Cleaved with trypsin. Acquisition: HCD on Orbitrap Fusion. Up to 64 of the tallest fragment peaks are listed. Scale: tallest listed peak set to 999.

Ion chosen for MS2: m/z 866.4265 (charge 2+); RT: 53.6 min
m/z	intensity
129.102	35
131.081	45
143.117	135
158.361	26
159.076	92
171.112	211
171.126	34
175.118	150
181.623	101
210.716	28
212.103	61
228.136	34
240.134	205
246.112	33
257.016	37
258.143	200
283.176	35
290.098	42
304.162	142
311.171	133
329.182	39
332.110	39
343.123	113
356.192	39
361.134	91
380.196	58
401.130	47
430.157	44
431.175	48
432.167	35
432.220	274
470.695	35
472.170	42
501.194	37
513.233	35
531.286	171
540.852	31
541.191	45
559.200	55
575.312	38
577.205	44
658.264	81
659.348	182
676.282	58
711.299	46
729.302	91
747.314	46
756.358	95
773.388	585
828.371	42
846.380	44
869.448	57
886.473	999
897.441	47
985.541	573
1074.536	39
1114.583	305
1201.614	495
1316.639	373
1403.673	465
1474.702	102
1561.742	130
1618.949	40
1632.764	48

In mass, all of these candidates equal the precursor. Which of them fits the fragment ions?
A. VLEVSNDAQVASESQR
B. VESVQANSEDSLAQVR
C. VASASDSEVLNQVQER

Choice C (VASASDSEVLNQVQER). Ion types: b and y; matched: 2 for A, 2 for B and 20 for C.

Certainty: high
Assigned peaks:
m/z 131.081: internal AS-CO
m/z 143.117: a(2)
m/z 159.076: internal AS
m/z 171.112: b(2)
m/z 175.118: y(1)
m/z 228.136: internal LN
m/z 240.134: b(3)-H2O
m/z 258.143: b(3)
m/z 290.098: internal SDS
m/z 304.162: y(2)
m/z 311.171: b(4)-H2O
m/z 329.182: b(4)
m/z 332.110: internal DSE
m/z 356.192: internal LNQ
m/z 361.134: internal SASD
m/z 431.175: internal DSEV
m/z 432.220: y(3)
m/z 513.233: b(6)-H2O
m/z 531.286: y(4)
m/z 659.348: y(5)
m/z 729.302: b(8)-H2O
m/z 747.314: b(8)
m/z 756.358: y(6)-NH3
m/z 773.388: y(6)
m/z 828.371: b(9)-H2O
m/z 846.380: b(9)
m/z 869.448: y(7)-NH3
m/z 886.473: y(7)
m/z 985.541: y(8)
m/z 1114.583: y(9)
m/z 1201.614: y(10)
m/z 1316.639: y(11)
m/z 1403.673: y(12)
m/z 1474.702: y(13)
m/z 1561.742: y(14)
m/z 1632.764: y(15)